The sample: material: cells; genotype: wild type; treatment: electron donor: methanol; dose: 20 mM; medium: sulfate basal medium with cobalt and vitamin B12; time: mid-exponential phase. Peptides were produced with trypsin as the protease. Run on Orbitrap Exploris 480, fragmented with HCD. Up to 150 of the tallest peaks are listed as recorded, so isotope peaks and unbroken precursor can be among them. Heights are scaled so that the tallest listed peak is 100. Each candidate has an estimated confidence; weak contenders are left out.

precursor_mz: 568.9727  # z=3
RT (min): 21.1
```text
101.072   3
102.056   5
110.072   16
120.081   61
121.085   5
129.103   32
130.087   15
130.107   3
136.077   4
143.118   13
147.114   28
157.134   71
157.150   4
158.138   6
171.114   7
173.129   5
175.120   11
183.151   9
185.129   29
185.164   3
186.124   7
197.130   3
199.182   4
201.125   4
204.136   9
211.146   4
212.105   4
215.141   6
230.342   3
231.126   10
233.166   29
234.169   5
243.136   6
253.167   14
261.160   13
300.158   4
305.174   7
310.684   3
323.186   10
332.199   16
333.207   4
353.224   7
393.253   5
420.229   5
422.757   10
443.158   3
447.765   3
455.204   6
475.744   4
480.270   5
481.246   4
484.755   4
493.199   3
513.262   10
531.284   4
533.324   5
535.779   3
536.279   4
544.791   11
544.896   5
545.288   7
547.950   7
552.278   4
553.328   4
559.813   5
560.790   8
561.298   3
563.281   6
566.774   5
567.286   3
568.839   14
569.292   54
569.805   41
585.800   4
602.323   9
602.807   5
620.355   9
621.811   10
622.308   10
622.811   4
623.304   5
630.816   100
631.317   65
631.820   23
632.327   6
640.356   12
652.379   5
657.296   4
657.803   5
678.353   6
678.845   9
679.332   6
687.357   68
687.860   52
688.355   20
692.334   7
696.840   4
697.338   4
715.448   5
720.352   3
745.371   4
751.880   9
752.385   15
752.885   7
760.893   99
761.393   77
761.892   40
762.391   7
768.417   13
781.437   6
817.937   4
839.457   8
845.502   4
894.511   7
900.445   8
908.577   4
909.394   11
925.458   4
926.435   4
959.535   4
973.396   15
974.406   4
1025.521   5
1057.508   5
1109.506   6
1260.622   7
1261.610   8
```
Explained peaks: y11 2+ = 630.816; y13 2+ = 760.893; y13 2+ isotope = 761.393; a2 = 157.134; y12 2+ = 687.357; y11 2+ isotope = 631.317; imm(F) = 120.081; y12 2+ isotope = 687.860; y13 2+ 2nd isotope = 761.892; y1-H2O = 129.103; b2 = 185.129; int(LF-CO) = 233.166; y1 = 147.114; y11 2+ 2nd isotope = 631.820; b3 = 332.199; y1-NH3 = 130.087; y13-NH3 2+ = 752.385; int(LG-CO) = 143.118; int(LF) = 261.160; y9 2+ = 544.791; y11-H2O 2+ = 621.811; y11-H2O 2+ isotope = 622.308; y7 2+ = 422.757; y13-H2O 2+ = 751.880; y2 = 204.136; y12-NH3 2+ = 678.845; int(LG) = 171.114; y13 2+ 3rd isotope = 762.391; y11 = 1260.622; y9 2+ isotope = 545.288; y13-NH3 2+ isotope = 752.885; y2-H2O = 186.124; y12-H2O 2+ = 678.353; a2 isotope = 158.138; y11 2+ 3rd isotope = 632.327; imm(E) = 102.056; int(LF-CO) isotope = 234.169; imm(F) isotope = 121.085; y8 2+ = 480.270; y11-H2O 2+ 2nd isotope = 622.811; y8 = 959.535; y9-NH3 2+ = 536.279; y1-H2O isotope = 130.107
Candidate: ALFLGDEDERKNLGK
Confidence: very high
Alternative assignments: n/a
PTMs: none
Monoisotopic mass: 1703.8842 Da
Mass error: +7.0 ppm
Explained intensity: 63%
Bonds covered: 8 of 14
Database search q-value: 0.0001
Measured neutral mass: 1703.896 Da
Residues the ladder does not order: A1-L2, G5-D6, E9-L13